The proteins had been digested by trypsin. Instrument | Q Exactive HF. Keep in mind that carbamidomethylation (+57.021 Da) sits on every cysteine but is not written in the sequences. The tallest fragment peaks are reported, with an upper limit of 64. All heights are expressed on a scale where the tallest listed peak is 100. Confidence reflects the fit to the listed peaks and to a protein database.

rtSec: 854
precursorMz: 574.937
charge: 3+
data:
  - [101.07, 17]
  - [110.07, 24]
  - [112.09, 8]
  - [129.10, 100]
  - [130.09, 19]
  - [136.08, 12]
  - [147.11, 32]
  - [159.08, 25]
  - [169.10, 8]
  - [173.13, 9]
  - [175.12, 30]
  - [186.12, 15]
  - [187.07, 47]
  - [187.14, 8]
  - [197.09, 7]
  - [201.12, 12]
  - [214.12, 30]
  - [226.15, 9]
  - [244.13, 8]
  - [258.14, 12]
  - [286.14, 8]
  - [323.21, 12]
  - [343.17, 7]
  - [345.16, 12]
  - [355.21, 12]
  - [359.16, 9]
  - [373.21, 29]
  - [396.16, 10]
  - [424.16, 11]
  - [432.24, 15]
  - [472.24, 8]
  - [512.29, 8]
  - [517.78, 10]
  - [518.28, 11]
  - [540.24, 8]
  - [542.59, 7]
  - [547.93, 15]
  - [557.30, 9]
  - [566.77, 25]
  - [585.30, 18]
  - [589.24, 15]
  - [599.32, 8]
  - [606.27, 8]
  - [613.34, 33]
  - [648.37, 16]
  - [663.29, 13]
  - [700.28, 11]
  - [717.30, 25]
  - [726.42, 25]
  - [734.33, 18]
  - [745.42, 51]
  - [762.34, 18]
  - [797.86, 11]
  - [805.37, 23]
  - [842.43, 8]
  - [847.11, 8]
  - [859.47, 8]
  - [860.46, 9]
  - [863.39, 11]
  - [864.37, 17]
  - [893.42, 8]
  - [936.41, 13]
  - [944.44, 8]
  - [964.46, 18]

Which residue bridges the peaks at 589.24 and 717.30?
The observed gap, 128.06, agrees with the residue mass of glutamine (Q), 128.06.

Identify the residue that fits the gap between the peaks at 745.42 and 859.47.
Observed 114.05, residue mass 114.04, matched to asparagine (N).

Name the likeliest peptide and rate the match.
  KDDTEQM(ox)NPPKFEK, 99%

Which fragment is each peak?
147.11 -> y1 | 648.37 -> y5 | 745.42 -> y6 | 373.21 -> y6^2 | 859.47 -> y7 | 797.86 -> y13^2 | 244.13 -> b2 | 359.16 -> b3 | 589.24 -> b5 | 717.30 -> b6 | 129.10 -> y1-H2O | 130.09 -> y1-NH3 | 258.14 -> y2-H2O | 842.43 -> y7-NH3 | 700.28 -> b6-NH3 | 424.16 -> b7-NH3^2 | 323.21 -> internal PPK | 599.32 -> internal PPKFE | 101.07 -> immonium Q

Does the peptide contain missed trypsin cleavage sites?
Yes, 2: after K1 and K11.

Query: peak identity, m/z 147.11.
The peak at m/z 147.11 is y1: the last residue (K), charge 1+.

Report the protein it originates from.
Myosin heavy chain, striated muscle-like isoform X1 (LOC116299520, A0A6P8IE54, Actinia tenebrosa), residues 68 to 81.

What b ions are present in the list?
b2, b3, b5 and b6.